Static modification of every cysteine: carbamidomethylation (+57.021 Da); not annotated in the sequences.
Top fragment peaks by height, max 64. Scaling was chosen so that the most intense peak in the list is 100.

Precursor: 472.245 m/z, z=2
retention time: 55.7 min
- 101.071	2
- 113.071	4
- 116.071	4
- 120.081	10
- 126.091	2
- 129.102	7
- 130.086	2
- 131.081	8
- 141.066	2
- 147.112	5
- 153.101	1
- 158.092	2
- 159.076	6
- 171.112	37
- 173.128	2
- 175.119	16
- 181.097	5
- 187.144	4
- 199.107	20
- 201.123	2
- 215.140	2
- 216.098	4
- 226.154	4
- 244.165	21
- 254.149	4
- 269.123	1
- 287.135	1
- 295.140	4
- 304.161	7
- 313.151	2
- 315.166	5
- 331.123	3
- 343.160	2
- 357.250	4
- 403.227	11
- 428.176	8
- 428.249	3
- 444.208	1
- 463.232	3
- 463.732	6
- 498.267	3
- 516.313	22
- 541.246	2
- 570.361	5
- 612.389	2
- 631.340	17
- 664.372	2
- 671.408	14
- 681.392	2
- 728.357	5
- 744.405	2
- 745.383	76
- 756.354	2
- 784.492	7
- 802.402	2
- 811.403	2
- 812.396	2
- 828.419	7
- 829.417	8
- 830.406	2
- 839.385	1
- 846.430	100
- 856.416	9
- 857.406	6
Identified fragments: 516.31 -> y4+, 631.34 -> y5+, 175.12 -> y1+, 428.18 -> b4+, 463.73 -> precursor-NH3++, 295.14 -> b3-H2O+, 216.10 -> b2+, 313.15 -> b3+, 158.09 -> y1-NH3+
Likeliest peptide: TNPDDLLR
Estimated confidence: tentative, 60%
Not ruled out: anything else [tentative, 40%]
Neutral mass: 942.475 Da
Likely interfering peptide: GTLTNVLPK/2 at m/z 471.79, with 147.11 -> y1+, 159.08 -> b2+, 244.17 -> y2+, 357.25 -> y3+, 570.36 -> y5+, 671.41 -> y6+, 784.49 -> y7+

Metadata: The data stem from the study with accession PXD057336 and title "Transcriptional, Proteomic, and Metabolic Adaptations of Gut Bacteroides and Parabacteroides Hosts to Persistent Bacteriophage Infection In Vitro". Peptides were generated by digestion with trypsin. How were the spectra acquired? On Orbitrap Exploris 480, using HCD.